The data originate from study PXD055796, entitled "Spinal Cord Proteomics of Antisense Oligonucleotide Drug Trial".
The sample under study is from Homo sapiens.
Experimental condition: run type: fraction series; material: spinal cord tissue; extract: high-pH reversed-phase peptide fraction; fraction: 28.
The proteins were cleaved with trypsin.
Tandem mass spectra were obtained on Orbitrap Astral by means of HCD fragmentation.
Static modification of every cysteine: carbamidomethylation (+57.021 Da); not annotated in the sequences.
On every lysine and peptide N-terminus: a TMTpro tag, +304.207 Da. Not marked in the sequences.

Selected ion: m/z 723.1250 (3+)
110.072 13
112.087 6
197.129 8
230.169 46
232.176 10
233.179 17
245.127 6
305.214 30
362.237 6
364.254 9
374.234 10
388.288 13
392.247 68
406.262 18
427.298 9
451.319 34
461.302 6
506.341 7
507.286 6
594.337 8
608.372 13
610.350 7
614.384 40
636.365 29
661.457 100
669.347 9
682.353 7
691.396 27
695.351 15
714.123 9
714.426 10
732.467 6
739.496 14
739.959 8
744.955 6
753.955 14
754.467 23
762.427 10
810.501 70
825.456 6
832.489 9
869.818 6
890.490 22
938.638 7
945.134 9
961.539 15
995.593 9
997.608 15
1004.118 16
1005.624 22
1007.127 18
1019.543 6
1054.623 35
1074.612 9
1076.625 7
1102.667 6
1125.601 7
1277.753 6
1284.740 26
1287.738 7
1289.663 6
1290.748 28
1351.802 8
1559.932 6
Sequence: TLGDAQALKPLK (99%)
Modifications: only the fixed ones
Formula: C80[13C]21H174N18[15N]6O26
Calculated monoisotopic mass: 2166.3558 Da
Intensity explained: 26%
Bond coverage: 7 of 11
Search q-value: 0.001
From protein: Inverted formin-2 (INF2, Q27J81)
Species: Homo sapiens
Precursor neutral mass: 2166.353 Da
Cleavage: one end was not made by the enzyme
Residues the ladder does not order: L2-D4, A7-L8, P10-L11
Peak identities:
tag ion 305.214
b1 406.262
y1 451.319
y3 661.457
b4 691.396
b9-H2O²⁺ 744.955
b9²⁺ 753.955
b5 762.427
b6 890.490
b8 1074.612